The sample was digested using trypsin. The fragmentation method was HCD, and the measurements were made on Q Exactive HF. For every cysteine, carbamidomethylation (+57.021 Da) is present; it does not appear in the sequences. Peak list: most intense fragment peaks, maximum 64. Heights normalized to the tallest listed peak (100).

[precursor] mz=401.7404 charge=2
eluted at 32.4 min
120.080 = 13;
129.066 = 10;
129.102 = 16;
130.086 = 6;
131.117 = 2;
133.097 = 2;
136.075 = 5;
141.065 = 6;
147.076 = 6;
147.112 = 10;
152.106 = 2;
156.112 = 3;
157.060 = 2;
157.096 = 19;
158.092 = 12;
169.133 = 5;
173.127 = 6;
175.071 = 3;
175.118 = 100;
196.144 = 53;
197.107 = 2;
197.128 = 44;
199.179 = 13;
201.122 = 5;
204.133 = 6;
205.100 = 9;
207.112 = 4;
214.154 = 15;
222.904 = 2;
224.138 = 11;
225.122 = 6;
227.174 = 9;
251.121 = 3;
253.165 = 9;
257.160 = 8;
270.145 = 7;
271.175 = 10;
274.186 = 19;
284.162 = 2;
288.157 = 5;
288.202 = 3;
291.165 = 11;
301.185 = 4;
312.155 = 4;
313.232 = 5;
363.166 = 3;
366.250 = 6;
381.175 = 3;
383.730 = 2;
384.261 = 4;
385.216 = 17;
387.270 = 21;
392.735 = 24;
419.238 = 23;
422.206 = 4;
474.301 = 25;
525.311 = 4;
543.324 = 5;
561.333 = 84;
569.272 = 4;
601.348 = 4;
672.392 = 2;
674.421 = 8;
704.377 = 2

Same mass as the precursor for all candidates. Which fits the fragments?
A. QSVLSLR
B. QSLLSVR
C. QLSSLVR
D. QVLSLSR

Answer C: QLSSLVR. Matched b and y fragment ions: 3 for A, 4 for B, 6 for C and 2 for D.

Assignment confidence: 0.85
Other candidates: QISSLVR: 0.10
Identified fragments (first sequence):
  175.118 y1
  274.186 y2
  387.270 y3
  474.301 y4
  561.333 y5
  674.421 y6
  158.092 y1-NH3
  257.160 y2-NH3
  543.324 y5-H2O
  224.138 b2-H2O
  225.122 b2-NH3
  312.155 b3-NH3
  214.154 a2
  301.185 a3
  392.735 p-H2O++
  147.076 int. SS-CO
  157.060 int. SS-H2O
  173.127 int. LS-CO
  175.071 int. SS
  201.122 int. LS
  270.145 int. LSS-H2O
  288.157 int. LSS